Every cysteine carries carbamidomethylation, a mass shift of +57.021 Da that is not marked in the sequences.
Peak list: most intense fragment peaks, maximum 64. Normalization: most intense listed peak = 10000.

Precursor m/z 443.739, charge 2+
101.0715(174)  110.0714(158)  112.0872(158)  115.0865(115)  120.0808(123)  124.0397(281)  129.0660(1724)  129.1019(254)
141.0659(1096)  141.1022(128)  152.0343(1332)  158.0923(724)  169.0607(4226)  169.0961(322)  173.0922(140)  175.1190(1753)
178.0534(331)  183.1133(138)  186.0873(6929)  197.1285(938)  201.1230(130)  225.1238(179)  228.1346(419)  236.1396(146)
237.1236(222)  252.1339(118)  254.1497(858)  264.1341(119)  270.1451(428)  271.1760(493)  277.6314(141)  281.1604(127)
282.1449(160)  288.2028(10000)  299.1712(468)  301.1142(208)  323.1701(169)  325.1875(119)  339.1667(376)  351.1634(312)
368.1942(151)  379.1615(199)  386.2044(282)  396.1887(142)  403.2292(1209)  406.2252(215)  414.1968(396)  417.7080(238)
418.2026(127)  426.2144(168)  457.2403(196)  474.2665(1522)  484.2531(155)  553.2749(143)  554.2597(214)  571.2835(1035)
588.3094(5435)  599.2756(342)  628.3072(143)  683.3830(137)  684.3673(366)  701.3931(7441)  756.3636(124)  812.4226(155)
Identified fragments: 101.07 imm Q, 112.09 imm R-NH3, 158.09 a2, 169.06 b2-NH3, 175.12 y1, 186.09 b2, 228.13 int. LN, 271.18 a3, 281.16 b3-H2O, 282.14 b3-NH3, 288.20 y2, 299.17 b3, 301.11 int. NAD, 386.20 y3-NH3, 396.19 b4-NH3, 403.23 y3, 406.23 y7-H2O(2+), 414.20 int. LNAD, 457.24 y4-NH3, 474.27 y4, 484.25 b5, 571.28 y5-NH3, 588.31 y5, 599.28 b6, 683.38 y6-H2O, 684.37 y6-NH3, 701.39 y6, 812.42 y7-NH3
Possible identities:
#1 GQLNADLR	0.99
Chemical formula: C36H63N13O13; Share of listed intensity explained: 79%; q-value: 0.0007; Order not fixed by the main ion series: G1-Q2

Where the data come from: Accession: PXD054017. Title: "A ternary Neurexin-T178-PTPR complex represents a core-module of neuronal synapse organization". The study's record names Mus musculus and Rattus norvegicus. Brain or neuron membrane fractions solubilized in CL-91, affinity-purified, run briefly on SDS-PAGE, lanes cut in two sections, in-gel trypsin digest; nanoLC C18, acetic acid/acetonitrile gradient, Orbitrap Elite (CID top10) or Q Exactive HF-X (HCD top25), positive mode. Sample conditions: genotype: T178B knockdown (shRNA); treatment: affinity purification with anti-PTPRS; method: Q Exactive HF-X, HCD top25. The proteins had been digested by trypsin.